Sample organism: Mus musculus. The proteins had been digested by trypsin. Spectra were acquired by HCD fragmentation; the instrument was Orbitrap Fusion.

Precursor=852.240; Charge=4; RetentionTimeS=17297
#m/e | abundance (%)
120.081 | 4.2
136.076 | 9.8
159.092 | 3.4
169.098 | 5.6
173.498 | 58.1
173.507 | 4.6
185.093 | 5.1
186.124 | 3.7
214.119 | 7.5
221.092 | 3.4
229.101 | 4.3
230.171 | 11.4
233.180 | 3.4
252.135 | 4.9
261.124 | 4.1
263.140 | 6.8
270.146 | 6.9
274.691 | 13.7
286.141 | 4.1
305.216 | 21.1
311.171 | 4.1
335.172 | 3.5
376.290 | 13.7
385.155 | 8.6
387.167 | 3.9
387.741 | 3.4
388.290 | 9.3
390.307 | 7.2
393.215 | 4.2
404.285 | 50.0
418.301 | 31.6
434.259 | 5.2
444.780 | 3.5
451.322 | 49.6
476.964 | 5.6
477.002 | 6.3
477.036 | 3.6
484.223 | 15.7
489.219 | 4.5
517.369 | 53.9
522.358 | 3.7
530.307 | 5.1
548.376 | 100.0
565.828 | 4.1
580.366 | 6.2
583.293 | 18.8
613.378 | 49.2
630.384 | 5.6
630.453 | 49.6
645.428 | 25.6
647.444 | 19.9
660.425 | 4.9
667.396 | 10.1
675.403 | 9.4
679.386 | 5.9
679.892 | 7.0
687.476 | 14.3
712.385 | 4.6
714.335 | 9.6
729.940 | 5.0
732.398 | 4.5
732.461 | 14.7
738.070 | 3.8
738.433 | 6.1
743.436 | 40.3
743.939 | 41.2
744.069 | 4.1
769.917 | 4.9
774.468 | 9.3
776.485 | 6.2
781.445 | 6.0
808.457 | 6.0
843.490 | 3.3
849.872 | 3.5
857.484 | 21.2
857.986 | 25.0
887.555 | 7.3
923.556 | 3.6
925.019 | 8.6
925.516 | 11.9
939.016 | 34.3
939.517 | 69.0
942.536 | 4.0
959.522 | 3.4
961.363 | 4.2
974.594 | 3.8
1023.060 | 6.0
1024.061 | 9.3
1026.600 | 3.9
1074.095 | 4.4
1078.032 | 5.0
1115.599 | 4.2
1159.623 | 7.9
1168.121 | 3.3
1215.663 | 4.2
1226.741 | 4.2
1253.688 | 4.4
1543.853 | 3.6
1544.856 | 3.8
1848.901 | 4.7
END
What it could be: {"[+304.2071]-LPDYK[+304.2071]PYPMYPATTSLVNVVPK[+304.2071]": 0.99}
Modified residues: a TMTpro tag on the N-terminus, a TMTpro tag on K5 and a TMTpro tag on K22; Theoretical neutral mass: 3404.9240 Da; Bonds covered: 10 of 21; Organism: Mus musculus; Neutral mass: 3404.931 Da; Order taken from the database: P2-D3, Y4-K5, P6-Y7, P8-M9, P11-A12, T13-V19
Marked peaks: 451.322 y(1); 548.376 y(2); 274.691 y(2)^2+; 647.444 y(3); 418.301 b(1); 630.384 b(3); 613.378 b(5)^2+; 743.436 b(7)^2+; 857.484 b(9)^2+; 939.016 b(10)^2+; 1023.060 b(12)^2+; 1115.599 b(14)-NH3^2+; 1215.663 b(16)-NH3^2+; 390.307 a(1); 252.135 PAT-H2O internal; 270.146 PAT internal; 489.219 PYPM internal; 808.457 PDYK[+304.2071] internal; 136.076 Y immonium; 305.216 cleaved tag; 743.939 b(7)^2+ isotope; 857.986 b(9)^2+ isotope; 939.517 b(10)^2+ isotope
Further peaks fit a co-eluting peptide: [+304.2071]-ELQVLDGANIQSIMASEK[+304.2071], 3+, precursor 852.14. Ions: 580.366 y(2); 667.396 y(3); 675.403 b(3); 738.433 y(4); 774.468 b(4); 887.555 b(5)